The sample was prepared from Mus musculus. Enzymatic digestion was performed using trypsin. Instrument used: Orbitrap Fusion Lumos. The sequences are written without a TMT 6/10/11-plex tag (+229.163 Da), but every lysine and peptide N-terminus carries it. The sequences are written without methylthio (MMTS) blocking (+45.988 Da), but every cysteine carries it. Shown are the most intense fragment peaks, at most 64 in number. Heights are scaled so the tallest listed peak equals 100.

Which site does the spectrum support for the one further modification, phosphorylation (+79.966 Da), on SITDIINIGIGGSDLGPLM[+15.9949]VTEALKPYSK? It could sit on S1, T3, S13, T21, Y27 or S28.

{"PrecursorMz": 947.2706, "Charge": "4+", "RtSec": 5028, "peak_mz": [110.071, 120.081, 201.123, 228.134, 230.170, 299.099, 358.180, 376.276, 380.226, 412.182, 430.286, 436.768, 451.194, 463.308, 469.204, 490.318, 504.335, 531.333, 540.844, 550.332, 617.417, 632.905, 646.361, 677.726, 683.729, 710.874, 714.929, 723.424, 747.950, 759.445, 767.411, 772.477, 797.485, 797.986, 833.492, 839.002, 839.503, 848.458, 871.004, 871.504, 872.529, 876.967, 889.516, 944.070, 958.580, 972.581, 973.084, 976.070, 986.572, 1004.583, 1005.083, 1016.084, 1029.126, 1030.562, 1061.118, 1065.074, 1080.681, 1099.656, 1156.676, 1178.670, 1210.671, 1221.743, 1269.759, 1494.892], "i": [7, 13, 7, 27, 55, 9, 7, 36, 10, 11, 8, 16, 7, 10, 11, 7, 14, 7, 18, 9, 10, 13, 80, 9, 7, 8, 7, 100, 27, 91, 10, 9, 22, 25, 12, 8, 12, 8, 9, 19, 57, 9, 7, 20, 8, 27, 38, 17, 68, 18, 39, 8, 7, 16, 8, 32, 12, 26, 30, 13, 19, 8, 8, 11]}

S13 accounts for y9++ at 747.950, y10++ at 797.485 and y14++ at 1004.583, which T21 cannot do. Checked against b4 at 646.361, b5 at 759.445 and b7 at 986.572: S13 fits, no fit for T3. Ion(s) b4 at 646.361, b5 at 759.445 and b7 at 986.572: match for S13, no match for S1. The modification resides on S13; written in full, SITDIINIGIGGS[+79.9663]DLGPLM[+15.9949]VTEALKPYSK.

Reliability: 0.99
Interpreted peaks: y1 = 376.276, y2 = 463.308, y4 = 723.424, y5 = 1080.681, y5++ = 540.844, y7++ = 632.905, y9 = 1494.892, y9++ = 747.950, y10++ = 797.485, y11++ = 871.004, y13++ = 976.070, y14++ = 1004.583, y15++ = 1061.118, b2 = 430.286, b3 = 531.333, b4 = 646.361, b5 = 759.445, b6 = 872.529, b7 = 986.572, b8 = 1099.656, b9 = 1156.676, b10 = 1269.759, y11-CH4SO++ = 839.002, y13-CH4SO++ = 944.070, y14-CH4SO++ = 972.581, y15-CH4SO++ = 1029.126, a7 = 958.580, internal VT = 201.123, internal IN = 228.134, internal PLM[+15.9949] = 358.180, intact tag = 230.170, y10++ iso1 = 797.986, y11-CH4SO++ iso1 = 839.503, y11++ iso1 = 871.504, y14-CH4SO++ iso1 = 973.084, y14++ iso1 = 1005.083